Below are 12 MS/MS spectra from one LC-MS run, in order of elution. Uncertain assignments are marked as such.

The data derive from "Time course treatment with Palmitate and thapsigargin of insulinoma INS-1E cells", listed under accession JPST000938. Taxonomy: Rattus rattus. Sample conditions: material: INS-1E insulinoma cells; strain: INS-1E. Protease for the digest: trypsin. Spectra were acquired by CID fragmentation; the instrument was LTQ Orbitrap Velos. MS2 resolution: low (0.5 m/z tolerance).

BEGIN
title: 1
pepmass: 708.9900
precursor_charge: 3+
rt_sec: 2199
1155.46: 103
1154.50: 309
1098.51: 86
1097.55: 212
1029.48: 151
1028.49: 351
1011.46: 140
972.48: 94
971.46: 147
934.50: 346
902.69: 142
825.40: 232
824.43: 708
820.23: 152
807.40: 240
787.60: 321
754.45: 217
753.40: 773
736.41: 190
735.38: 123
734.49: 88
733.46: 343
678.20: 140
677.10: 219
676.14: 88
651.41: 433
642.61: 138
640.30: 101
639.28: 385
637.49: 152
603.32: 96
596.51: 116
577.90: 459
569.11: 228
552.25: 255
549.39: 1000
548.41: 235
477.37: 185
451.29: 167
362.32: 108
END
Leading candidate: [iTRAQ8plex]-GN[Deamidated]AGQSNYGFANSTM[Oxidation]ER [95%]
Monoisotopic mass: 2123.9485 Da
Annotation: 549.39 (b8++) | 753.40 (y6) | 824.43 (y7) | 577.90 (b9++) | 651.41 (b10++) | 639.28 (y5) | 1028.49 (y9) | 934.50 (b7) | 733.46 (b5) | 787.60 (b13++) | 1154.50 (b9) | 552.25 (y4) | 807.40 (y7-NH3) | 548.41 (b3) | 825.40 (y7 isotope) | 754.45 (y6 isotope) | 1097.55 (b8) | 736.41 (y6-NH3) | 477.37 (b2 or y8-H2O++) | 451.29 (y3) | 1029.48 (y9 isotope) | 971.46 (y8) | 902.69 (b15-H2O++) | 1011.46 (y9-NH3) | 596.51 (y10++) | 362.32 (b1) | 1155.46 (b9 isotope) | 640.30 (y5 isotope) | 972.48 (y8 isotope) | 734.49 (b5 isotope) | 1098.51 (b8 isotope)

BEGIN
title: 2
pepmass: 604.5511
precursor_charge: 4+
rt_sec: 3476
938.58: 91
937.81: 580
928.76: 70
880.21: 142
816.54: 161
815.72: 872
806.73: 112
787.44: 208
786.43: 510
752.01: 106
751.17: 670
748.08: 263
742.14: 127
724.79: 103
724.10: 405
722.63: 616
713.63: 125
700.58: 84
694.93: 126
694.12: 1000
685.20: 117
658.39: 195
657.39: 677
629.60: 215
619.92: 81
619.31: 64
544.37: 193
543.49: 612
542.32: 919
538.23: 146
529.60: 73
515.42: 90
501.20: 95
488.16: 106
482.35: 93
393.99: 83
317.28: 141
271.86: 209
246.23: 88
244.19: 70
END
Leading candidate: [iTRAQ8plex]-ILHVNGFN[Deamidated]GEGGEEDPQAAR [60%]; else [iTRAQ8plex]-ILHVN[Deamidated]GFNGEGGEEDPQAAR [35%]
Same sequence; the site is what is uncertain.
Annotation, taking the likeliest candidate: 694.12 (b10++) | 542.32 (y5) | 815.72 (b13++) | 657.39 (y6) | 751.17 (b12++) | 722.63 (b11++) | 937.81 (b15++) | 786.43 (y7) | 629.60 (b9++) | 271.86 (y5++) | 787.44 (y7 isotope) | 658.39 (y6 isotope) | 880.21 (b14++) | 317.28 (y3) | 742.14 (b12-H2O++) | 713.63 (b11-H2O++) | 515.42 (y10++) | 246.23 (y2) | 393.99 (y7++) | 928.76 (b15-H2O++)

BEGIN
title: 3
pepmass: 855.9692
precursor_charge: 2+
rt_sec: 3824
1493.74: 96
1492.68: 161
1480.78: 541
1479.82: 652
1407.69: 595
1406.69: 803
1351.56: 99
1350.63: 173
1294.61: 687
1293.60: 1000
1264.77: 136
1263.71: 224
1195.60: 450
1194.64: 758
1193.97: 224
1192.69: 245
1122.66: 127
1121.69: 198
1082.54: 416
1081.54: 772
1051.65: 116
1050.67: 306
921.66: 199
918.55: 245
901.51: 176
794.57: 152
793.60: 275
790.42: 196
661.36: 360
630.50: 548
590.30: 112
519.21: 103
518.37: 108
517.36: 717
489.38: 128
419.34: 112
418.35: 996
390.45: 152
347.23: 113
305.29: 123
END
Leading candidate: [iTRAQ8plex]-LVLYQEAAATN[Deamidated]GR [98%]
Monoisotopic mass: 1709.9255 Da
Annotation: 1293.60 (y12) | 418.35 (b1) | 1081.54 (y10) | 1194.64 (y11) | 517.36 (b2) | 1294.61 (y12 isotope) | 1479.82 (b11) | 630.50 (b3) | 1480.78 (b11 isotope) | 1195.60 (y11 isotope) | 1082.54 (y10 isotope) | 661.36 (y7) | 1050.67 (b6) | 793.60 (b4) | 1192.69 (b8) | 918.55 (y9) | 1263.71 (b9) | 921.66 (b5) | 1121.69 (b7) | 790.42 (y8) | 901.51 (y9-NH3) | 390.45 (a1) | 794.57 (b4 isotope) | 1264.77 (b9 isotope) | 489.38 (a2) | 1122.66 (b7 isotope) | 1051.65 (b6 isotope) | 347.23 (y3) | 590.30 (y6) | 419.34 (b1 isotope) | 518.37 (b2 isotope)

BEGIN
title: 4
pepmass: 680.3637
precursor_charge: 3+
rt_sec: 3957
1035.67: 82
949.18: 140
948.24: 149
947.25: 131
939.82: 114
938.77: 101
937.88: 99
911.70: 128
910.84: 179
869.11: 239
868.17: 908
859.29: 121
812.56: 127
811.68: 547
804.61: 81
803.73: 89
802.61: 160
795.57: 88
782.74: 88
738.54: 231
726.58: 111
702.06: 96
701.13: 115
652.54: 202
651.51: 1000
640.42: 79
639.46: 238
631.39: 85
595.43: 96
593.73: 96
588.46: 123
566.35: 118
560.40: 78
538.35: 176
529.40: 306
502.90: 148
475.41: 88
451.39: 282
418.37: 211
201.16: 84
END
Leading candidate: [iTRAQ8plex]-IGIFGQDEDVTSK[iTRAQ8plex] + a sodium ion in place of a proton (+21.982 Da) (site open) [90%]
Annotation: 651.51 (b9++) | 811.68 (y12++) | 451.39 (y1) | 639.46 (y3) | 738.54 (y4) | 418.37 (b1) | 538.35 (y2) | 802.61 (y12-H2O++) | 502.90 (y6++) | 588.46 (b3) | 701.13 (b10++) | 726.58 (y10++) | 593.73 (b8++) | 475.41 (b2) | 1035.67 (b7) | 640.42 (y3 isotope)

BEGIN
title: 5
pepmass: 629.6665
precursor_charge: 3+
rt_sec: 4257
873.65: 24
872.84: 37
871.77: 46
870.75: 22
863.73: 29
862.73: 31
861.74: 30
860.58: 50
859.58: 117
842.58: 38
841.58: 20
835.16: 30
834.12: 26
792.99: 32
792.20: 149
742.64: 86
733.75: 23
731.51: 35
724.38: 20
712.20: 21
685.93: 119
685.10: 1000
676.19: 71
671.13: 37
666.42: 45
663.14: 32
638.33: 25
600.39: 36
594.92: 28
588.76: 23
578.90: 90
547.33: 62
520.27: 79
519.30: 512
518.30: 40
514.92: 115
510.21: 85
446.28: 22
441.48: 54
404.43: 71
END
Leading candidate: [iTRAQ8plex]-VDFPQDQLATLTGR with a sodium ion in place of a proton (+21.982 Da) (unlocalised) [90%]
Annotation: 685.10 (y12++) | 519.30 (b2) | 859.58 (y8) | 514.92 (b6++) | 578.90 (b7++) | 742.64 (y13++) | 520.27 (b2 isotope) | 404.43 (b1) | 547.33 (y5) | 860.58 (y8 isotope) | 666.42 (b3) | 600.39 (y6-H2O) | 731.51 (y7) | 446.28 (y4)

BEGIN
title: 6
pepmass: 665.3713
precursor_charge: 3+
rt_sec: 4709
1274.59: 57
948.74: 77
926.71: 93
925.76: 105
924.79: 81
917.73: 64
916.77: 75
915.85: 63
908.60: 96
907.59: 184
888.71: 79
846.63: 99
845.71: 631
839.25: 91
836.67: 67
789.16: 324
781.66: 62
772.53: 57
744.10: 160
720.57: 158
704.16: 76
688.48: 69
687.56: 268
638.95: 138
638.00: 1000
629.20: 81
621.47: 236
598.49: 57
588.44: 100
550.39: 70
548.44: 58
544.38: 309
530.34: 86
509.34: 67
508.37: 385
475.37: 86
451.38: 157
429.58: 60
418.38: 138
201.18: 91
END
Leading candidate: [iTRAQ8plex]-LGIFGDTEDVLGK[iTRAQ8plex] with a sodium ion in place of a proton (+21.982 Da) (unlocalised) [90%]
Annotation: 638.00 (b9++) | 508.37 (y2) | 789.16 (y12++) | 544.38 (y7++) | 687.56 (b10++) | 621.47 (y3) | 907.59 (b6) | 744.10 (b11++) | 720.57 (y4) | 451.38 (y1) | 418.38 (b1) | 588.44 (b3) | 908.60 (b6 isotope) | 475.37 (b2) | 704.16 (y10++) | 509.34 (y2 isotope) | 1274.59 (b9) | 772.53 (b12++)

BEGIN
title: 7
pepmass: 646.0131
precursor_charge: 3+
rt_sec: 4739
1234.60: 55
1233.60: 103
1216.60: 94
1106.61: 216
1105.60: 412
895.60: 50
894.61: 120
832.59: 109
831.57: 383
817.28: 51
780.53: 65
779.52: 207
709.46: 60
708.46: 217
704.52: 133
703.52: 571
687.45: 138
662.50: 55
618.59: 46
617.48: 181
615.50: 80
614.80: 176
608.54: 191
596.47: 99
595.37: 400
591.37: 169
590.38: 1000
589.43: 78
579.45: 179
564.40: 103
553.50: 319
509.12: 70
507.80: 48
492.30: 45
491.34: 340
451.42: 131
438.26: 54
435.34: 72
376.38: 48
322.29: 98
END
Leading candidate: [iTRAQ8plex]-ADVIQAT[Dehydrated]GDAIC[Carbamidomethyl]IFR [70%]; else [iTRAQ8plex]-ADVIQATGD[Dehydrated]AIC[Carbamidomethyl]IFR [15%]; else something unlisted [15%]
Same sequence; the site is what is uncertain.
Annotation, taking the likeliest candidate: 590.38 (b3) | 703.52 (b4) | 1105.60 (y10) | 595.37 (y4) | 831.57 (b5) | 491.34 (b2) | 553.50 (y10++) | 708.46 (y5) | 1106.61 (y10 isotope) | 779.52 (y6) | 608.54 (y11-H2O++) | 617.48 (y11++) | 579.45 (b9++) | 614.80 (b10++) | 591.37 (b3 isotope) | 704.52 (b4 isotope) | 894.61 (y7) | 832.59 (b5 isotope) | 1233.60 (y11) | 596.47 (y4 isotope) | 322.29 (y2) | 435.34 (y3) | 780.53 (y6 isotope) | 709.46 (y5 isotope) | 1234.60 (y11 isotope) | 662.50 (b11-H2O++) | 895.60 (y7 isotope) | 376.38 (b1) | 492.30 (b2 isotope)

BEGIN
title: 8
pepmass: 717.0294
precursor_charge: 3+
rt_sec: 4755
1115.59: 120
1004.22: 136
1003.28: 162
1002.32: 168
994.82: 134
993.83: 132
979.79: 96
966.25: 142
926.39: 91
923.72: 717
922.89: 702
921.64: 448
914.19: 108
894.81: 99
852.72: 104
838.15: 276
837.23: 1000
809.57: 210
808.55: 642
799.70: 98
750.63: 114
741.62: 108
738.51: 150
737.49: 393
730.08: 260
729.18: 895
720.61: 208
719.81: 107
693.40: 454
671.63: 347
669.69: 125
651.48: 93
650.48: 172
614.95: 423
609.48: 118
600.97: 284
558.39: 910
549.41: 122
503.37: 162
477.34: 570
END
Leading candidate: no peptide assigned

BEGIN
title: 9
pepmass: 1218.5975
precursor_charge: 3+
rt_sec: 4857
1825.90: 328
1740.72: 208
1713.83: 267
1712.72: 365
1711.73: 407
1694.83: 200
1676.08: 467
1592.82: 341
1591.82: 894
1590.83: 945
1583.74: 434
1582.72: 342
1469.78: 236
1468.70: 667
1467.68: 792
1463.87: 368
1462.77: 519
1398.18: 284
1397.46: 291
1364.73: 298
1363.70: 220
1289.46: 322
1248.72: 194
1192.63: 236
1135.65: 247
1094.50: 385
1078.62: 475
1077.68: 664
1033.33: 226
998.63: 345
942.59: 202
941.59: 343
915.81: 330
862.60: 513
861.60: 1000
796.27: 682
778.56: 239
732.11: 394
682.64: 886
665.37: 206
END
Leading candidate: [iTRAQ8plex]-TVC[Carbamidomethyl]IYGHLDVQPAALEDGW[Dioxidation]DSEPFTLVER [85%]; else something unlisted [15%]
Monoisotopic mass: 3652.7662 Da
Annotation: 861.60 (y7) | 1590.83 (b11) | 1591.82 (b11 isotope) | 682.64 (b9++) | 1467.68 (y12) | 796.27 (b11++) | 1468.70 (y12 isotope) | 1077.68 (y9) | 1462.77 (b10) | 862.60 (y7 isotope) | 1078.62 (y9 isotope) | 1676.08 (b27++) | 1711.73 (y14) | 732.11 (b10++) | 1094.50 (b17++) | 1463.87 (b10 isotope) | 1712.72 (y14 isotope) | 998.63 (b6) | 941.59 (b5) | 1582.72 (y13) | 915.81 (b14++) | 1289.46 (b20++) | 1397.46 (b22++) | 1135.65 (b7) | 778.56 (b4) | 1192.63 (y10) | 1363.70 (b9) | 1740.72 (b28++) | 665.37 (b3) | 942.59 (b5 isotope) | 1694.83 (y14-NH3) | 1248.72 (b8)

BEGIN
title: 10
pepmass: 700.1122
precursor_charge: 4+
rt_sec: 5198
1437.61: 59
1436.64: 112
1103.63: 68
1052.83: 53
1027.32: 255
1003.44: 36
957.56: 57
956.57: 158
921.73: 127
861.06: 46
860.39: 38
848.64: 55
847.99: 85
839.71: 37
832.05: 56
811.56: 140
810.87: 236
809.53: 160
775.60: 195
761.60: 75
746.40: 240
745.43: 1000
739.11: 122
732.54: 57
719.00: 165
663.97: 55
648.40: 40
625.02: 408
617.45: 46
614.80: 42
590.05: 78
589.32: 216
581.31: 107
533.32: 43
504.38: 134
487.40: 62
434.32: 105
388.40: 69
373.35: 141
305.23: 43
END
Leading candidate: [iTRAQ8plex]-EFLDFFW[Dioxidation]DIAK[iTRAQ8plex]PDQETR [90%]
Monoisotopic mass: 2796.4220 Da
Annotation: 745.43 (y6) | 625.02 (y8++) | 1027.32 (b11++) | 746.40 (y6 isotope) | 810.87 (b10++) | 589.32 (y7++) | 775.60 (b9++) | 719.00 (b8++) | 809.53 (b4) | 956.57 (b5) | 373.35 (y6++) | 921.73 (y12++) | 739.11 (y10++) | 1436.64 (b8) | 581.31 (b2) | 434.32 (b1) | 847.99 (y11++) | 1103.63 (b6) | 1437.61 (b8 isotope) | 957.56 (b5 isotope) | 663.97 (y13+++) | 1052.83 (y14++) | 533.32 (y4) | 614.80 (y12+++) | 648.40 (y5)

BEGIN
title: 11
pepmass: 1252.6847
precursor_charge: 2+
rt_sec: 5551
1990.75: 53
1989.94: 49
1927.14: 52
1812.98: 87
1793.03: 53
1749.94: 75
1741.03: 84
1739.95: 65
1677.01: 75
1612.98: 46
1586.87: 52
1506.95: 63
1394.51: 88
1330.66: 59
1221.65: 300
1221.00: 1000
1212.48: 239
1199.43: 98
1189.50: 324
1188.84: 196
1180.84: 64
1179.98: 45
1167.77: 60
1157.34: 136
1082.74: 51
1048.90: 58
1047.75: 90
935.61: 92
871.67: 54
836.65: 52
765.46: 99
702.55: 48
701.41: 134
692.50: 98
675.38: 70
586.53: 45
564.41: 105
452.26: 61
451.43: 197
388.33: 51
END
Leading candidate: [iTRAQ8plex]-M[Oxidation]VVDAVMM[Dioxidation]LDELLQLK[iTRAQ8plex] [50%]; else [iTRAQ8plex]-M[Oxidation]VVDAVM[Dioxidation]MLDELLQLK[iTRAQ8plex] [40%]
Same sequence; the site is what is uncertain.
Annotation, taking the likeliest candidate: 451.43 (y1) | 564.41 (y2) | 765.46 (b4) | 692.50 (y3) | 935.61 (b6) | 1047.75 (y6) | 1812.98 (b13) | 1741.03 (y12 isotope) | 675.38 (y3-NH3) | 1739.95 (y12) | 452.26 (b1) | 1048.90 (y6 isotope) | 1586.87 (b11) | 836.65 (b5)

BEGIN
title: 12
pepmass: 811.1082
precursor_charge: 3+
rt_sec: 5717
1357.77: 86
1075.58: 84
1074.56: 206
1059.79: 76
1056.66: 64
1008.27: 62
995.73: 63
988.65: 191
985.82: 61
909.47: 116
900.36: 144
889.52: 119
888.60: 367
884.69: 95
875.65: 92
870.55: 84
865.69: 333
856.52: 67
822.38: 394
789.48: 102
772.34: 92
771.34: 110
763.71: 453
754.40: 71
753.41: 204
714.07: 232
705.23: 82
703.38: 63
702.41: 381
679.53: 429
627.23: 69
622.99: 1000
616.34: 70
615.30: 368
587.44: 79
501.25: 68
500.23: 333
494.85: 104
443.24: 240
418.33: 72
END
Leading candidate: [iTRAQ8plex]-LSAVEAIANAISVVSSN[Deamidated]GPGNR [95%]
Monoisotopic mass: 2430.3021 Da
Annotation: 622.99 (b10++) | 763.71 (b13-H2O++) | 679.53 (b11++) | 822.38 (b14++) | 702.41 (y7) | 615.30 (y6) | 888.60 (y9) | 500.23 (y5) | 865.69 (b15++) | 443.24 (y4) | 714.07 (b12-H2O++ or y15-NH3++) | 1074.56 (y11) | 988.65 (b7) | 900.36 (b16-H2O++) | 889.52 (y9 isotope) | 909.47 (b16++) | 771.34 (y8-H2O) | 789.48 (y8) | 875.65 (b6) | 1357.77 (b11) | 1075.58 (y11 isotope) | 587.44 (b9++) | 1059.79 (b8) | 418.33 (b1) | 616.34 (y6 isotope) | 501.25 (y5 isotope) | 856.52 (b15-H2O++) | 1056.66 (y11-H2O) | 703.38 (y7 isotope)